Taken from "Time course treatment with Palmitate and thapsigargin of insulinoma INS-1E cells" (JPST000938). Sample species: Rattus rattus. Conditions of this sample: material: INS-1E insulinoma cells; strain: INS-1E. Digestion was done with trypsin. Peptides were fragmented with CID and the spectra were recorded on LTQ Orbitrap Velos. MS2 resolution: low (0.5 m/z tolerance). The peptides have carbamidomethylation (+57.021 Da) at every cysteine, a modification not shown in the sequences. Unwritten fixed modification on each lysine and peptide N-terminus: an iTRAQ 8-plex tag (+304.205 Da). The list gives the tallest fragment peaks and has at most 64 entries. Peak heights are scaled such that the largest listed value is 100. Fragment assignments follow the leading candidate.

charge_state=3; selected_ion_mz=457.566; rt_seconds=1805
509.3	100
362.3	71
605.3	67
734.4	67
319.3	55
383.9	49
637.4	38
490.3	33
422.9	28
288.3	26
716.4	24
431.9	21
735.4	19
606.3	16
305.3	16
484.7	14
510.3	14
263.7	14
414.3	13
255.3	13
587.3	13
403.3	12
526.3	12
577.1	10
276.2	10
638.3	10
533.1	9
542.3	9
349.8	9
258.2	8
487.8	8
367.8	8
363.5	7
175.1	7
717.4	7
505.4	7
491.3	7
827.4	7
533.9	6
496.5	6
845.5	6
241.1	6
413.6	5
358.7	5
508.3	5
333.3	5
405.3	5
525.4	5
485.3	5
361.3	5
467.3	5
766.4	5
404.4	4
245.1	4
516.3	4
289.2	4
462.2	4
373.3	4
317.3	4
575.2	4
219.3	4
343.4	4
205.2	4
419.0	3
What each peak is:
| m/z | ion |
|---|---|
| 175.1 | y1 |
| 255.3 | b2^2 |
| 288.3 | y2 |
| 319.3 | b3^2 |
| 362.3 | b1 |
| 363.5 | b1 M+1 |
| 367.8 | y6^2 |
| 383.9 | b4^2 |
| 403.3 | y3 |
| 404.4 | y3 M+1 |
| 422.9 | y7-H2O^2 |
| 431.9 | y7^2 |
| 484.7 | b6^2 |
| 490.3 | y4 |
| 505.4 | y8^2 |
| 509.3 | b2 |
| 510.3 | b2 M+1 |
| 542.3 | b7^2 |
| 587.3 | y5-H2O |
| 605.3 | y5 |
| 606.3 | y5 M+1 |
| 637.4 | b3 |
| 638.3 | b3 M+1 |
| 716.4 | y6-H2O |
| 734.4 | y6 |
| 735.4 | y6 M+1 |
| 766.4 | b4 |
Top candidate: GFQEDSDIR, very strong, 99%
Modified residues: only the fixed ones | Chemical formula: C51[13C]7H91N16[15N]O21 | Calculated monoisotopic mass: 1369.6781 Da | Backbone bonds with an ion: 8 of 8 | Neutral mass: 1369.676 Da